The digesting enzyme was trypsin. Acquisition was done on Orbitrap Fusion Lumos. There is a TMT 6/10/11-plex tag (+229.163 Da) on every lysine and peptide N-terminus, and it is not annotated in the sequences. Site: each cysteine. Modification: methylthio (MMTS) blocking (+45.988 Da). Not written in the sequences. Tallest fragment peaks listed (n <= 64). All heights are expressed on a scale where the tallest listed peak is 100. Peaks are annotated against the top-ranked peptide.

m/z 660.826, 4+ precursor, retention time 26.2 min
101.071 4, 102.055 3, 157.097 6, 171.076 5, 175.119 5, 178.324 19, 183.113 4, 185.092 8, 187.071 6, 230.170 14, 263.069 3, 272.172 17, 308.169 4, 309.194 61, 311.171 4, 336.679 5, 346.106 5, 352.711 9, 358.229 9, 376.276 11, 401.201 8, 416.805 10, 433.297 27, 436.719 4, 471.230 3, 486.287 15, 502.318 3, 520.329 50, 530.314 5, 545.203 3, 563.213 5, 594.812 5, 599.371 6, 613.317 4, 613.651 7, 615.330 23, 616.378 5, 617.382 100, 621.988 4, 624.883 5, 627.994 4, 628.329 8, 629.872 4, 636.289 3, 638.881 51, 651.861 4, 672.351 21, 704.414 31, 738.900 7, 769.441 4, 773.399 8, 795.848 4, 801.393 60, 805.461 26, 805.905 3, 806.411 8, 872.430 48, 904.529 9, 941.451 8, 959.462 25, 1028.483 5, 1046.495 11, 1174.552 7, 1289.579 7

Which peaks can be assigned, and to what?
376.276 = y1 +K, 433.297 = y2 +G, 520.329 = y3 +S, 617.382 = y4 +P, 309.194 = y4^2, 704.414 = y5 +S, 352.711 = y5^2, 805.461 = y6 +T, 904.529 = y7 +V, 358.229 = b1 +Q, 486.287 = b2 +Q, 615.330 = b3 +E, 672.351 = b4 +G, 801.393 = b5 +E, 872.430 = b6 +A, 959.462 = b7 +S, 1046.495 = b8 +S, 1174.552 = b9 +Q, 1289.579 = b10 +D, 502.318 = y3-H2O, 599.371 = y4-H2O, 941.451 = b7-H2O, 1028.483 = b8-H2O, 773.399 = a5, 157.097 = internal SP-CO, 185.092 = internal SP, 187.071 = internal EG, 263.069 = internal DM(+15.99), 101.071 = imm. Q, 102.055 = imm. E, 230.170 = cleaved tag

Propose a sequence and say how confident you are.
QQEGEASSQDM(+15.99)TAQVTSPSGK (99%)

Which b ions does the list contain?
b1, b2, b3, b4, b5, b6, b7, b8, b9 and b10.

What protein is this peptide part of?
Filamin-C (Flnc, Q8VHX6), residues 2241 to 2261.

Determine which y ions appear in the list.
y1, y2, y3, y4, y5, y6 and y7.

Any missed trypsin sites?
There are none.